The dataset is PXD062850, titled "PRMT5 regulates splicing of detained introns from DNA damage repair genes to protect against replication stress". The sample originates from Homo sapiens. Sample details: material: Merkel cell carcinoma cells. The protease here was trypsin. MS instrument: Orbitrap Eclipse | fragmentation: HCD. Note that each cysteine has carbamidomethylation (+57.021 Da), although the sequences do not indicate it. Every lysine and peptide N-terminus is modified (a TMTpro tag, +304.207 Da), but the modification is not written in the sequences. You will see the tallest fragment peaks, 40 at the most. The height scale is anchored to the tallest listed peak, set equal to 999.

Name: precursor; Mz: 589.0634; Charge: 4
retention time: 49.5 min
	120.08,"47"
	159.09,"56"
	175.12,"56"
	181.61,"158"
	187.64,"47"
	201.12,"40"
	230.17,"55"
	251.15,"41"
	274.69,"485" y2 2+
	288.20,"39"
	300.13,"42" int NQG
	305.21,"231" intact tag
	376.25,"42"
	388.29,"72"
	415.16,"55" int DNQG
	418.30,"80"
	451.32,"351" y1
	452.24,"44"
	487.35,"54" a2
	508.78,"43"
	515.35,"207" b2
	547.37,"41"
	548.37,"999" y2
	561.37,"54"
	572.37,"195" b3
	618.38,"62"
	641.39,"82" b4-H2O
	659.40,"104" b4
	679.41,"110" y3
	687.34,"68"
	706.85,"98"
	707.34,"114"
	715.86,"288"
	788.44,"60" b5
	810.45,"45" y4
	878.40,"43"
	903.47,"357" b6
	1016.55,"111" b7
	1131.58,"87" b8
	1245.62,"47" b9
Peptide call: PLGSEDIDNQGLMMPK - 99%
Molecular formula: C89[13C]14H171N21[15N]4O32S2
Theoretical neutral mass: 2352.2314 Da
Error: -3.0 ppm
Bonds covered: 12 of 15
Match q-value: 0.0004
Taxon: Homo sapiens
Measured neutral mass: 2352.224 Da
Residues whose order the peaks leave open: P1-L2, Q10-L12